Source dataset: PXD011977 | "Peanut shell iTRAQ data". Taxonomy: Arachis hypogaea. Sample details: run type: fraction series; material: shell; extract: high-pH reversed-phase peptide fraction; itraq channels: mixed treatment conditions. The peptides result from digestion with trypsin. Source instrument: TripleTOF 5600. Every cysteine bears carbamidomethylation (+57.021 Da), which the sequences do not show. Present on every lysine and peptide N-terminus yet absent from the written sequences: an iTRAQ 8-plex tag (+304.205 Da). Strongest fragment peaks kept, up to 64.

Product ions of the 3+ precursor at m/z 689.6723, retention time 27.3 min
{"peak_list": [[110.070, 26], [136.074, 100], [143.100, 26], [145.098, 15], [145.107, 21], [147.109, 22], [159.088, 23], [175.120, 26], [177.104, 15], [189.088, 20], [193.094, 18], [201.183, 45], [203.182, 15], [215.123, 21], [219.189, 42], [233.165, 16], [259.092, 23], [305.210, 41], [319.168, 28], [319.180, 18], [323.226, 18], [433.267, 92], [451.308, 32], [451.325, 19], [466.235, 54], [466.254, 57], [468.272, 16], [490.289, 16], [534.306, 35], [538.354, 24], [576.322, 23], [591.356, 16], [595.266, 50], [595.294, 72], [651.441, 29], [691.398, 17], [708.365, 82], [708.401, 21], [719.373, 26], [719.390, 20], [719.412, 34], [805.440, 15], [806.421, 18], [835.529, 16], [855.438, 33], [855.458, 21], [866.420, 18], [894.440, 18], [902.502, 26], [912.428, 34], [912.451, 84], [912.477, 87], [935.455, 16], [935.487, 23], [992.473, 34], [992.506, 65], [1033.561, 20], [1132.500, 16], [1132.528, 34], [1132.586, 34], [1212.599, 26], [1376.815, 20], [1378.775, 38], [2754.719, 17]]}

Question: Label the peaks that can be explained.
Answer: y1 +R = 175.120, y3 +GS = 319.168, y4 +F = 466.235, y5 +E = 595.294, y6 +I = 708.365, y7 +F = 855.438, y8 +G = 912.451, y10 +GY = 1132.528, b1 +Q = 433.267, b2 +T = 534.306, b4 +GQ = 719.390, b5 +S = 806.421, b6 +E = 935.487, b7 +G = 992.506, b9 +YG = 1212.599, y8-H2O = 894.440, a4 = 691.398, immonium Y = 136.074, tag ion = 305.210

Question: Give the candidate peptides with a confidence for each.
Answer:
#1 QTGQSEGYGFIEFGSR	99%

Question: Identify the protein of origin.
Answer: RRM domain-containing protein (Ahy_B04g069425, A0A444ZCM0), residues 109 to 124 (not unique: other genes encoding it, 1).